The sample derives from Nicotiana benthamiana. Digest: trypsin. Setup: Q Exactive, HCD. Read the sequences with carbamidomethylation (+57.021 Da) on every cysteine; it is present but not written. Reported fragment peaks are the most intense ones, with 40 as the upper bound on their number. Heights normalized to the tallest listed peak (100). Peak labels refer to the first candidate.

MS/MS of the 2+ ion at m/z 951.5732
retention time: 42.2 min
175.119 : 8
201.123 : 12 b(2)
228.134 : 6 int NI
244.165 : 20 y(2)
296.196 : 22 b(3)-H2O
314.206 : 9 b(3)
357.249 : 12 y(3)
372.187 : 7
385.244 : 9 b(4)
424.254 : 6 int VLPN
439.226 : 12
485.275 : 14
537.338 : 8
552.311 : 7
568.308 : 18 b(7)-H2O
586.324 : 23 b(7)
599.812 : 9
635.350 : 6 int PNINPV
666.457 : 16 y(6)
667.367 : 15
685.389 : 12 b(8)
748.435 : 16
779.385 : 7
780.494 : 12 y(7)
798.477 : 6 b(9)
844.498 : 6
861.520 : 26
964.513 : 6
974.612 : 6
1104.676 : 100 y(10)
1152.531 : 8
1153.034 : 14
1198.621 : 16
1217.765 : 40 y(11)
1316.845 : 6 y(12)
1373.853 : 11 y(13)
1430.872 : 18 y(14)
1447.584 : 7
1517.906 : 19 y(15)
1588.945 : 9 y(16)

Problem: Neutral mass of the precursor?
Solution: 1901.132 Da, i.e. (m/z − 1.00728) × 2.

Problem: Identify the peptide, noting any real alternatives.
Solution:
1. VTIASGGVLPNINPVLLPK	confident